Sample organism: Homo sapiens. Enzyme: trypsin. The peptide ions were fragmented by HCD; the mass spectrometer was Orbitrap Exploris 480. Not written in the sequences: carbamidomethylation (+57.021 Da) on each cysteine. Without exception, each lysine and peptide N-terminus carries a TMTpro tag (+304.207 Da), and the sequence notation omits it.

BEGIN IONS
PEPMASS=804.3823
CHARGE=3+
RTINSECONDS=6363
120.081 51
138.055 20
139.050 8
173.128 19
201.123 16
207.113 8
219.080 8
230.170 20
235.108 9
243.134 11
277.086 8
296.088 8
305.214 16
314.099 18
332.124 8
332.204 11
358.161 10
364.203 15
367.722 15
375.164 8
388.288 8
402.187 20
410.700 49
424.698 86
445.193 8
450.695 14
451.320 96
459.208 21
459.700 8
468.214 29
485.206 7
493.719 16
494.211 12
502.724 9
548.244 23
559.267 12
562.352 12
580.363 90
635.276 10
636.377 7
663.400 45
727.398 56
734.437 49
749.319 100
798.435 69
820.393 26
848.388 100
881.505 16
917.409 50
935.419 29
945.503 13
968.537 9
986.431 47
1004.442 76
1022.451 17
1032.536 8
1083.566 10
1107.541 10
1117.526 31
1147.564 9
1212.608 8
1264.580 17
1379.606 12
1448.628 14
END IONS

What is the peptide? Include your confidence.
1. Y(ph)SNVSSIEDSFAM(ox)EK (99%)

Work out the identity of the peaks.
451.320 y1
580.363 y2
727.398 y3
364.203 y3 2+
798.435 y4
945.503 y5
1032.536 y6
1147.564 y7
548.244 b1
635.276 b2
749.319 b3
848.388 b4
935.419 b5
1022.451 b6
1264.580 b8
1379.606 b9
562.352 y2-H2O
663.400 y3-CH4SO
332.204 y3-CH4SO 2+
734.437 y4-CH4SO
881.505 y5-CH4SO
968.537 y6-CH4SO
1083.566 y7-CH4SO
1212.608 y8-CH4SO
917.409 b5-H2O
1004.442 b6-H2O
1117.526 b7-H2O
1448.628 b10-H2O
820.393 a4
173.128 internal SI-CO
201.123 internal SI
207.113 internal SF-CO
219.080 internal AM(ox)
235.108 internal SF
243.134 internal IE
277.086 internal M(ox)E
358.161 internal IED
445.193 internal SIED
120.081 F immonium
305.214 whole tag

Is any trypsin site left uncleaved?
None.

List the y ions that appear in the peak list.
y1, y2, y3, y4, y5, y6 and y7.

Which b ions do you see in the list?
b1, b2, b3, b4, b5, b6, b8 and b9.